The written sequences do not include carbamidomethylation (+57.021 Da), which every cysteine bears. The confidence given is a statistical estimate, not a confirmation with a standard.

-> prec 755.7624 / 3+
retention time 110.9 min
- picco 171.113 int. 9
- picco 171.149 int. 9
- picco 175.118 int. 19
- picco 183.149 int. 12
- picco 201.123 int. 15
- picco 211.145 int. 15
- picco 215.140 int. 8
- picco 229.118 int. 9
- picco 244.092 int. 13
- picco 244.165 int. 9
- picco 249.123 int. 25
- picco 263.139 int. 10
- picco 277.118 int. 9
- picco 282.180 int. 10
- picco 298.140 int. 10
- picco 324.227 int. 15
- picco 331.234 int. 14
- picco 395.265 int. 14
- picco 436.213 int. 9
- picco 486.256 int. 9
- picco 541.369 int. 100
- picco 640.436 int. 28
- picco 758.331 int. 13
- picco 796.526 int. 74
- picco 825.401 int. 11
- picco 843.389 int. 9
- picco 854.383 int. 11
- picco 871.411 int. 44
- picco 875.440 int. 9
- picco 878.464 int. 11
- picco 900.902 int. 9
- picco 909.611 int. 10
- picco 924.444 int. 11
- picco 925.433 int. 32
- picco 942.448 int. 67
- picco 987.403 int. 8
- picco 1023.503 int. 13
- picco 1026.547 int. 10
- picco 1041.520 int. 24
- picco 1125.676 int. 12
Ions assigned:
b2	171.113
int(PI-CO)	183.149
y2-NH3	201.123
int(PI)	211.145
int(DL)	229.118
int(DQ)	244.092
a3	244.165
int(PIL)	324.227
y3	331.234
int(PILA)	395.265
y5	541.369
y6	640.436
b7	758.331
y8	796.526
b8-NH3	854.383
b8	871.411
y9	909.611
b9-H2O	924.444
b9-NH3	925.433
b9	942.448
b10-H2O	1023.503
b10	1041.520
y11	1125.676
Leading candidate: VATDQENLAVVTDLGVVPILAK (99%)
Calculated mass: 2264.2628 Da
Precursor mass error: +1.2 ppm
Cleavages seen: 11 of 21
Protein match: Armadillo repeat-containing domain-containing protein (g.29962, A0A1B6G3K0)
Observed mass: 2264.265 Da

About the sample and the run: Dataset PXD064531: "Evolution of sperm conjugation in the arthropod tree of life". Experimental condition: organism: Cuerna striata; material: spermatostyles (pooled from several males); extract: SDS-PAGE gel slice, in-gel tryptic digest; fraction: gel slice 2. The proteins were cleaved with trypsin. Instrument: Orbitrap Fusion Lumos.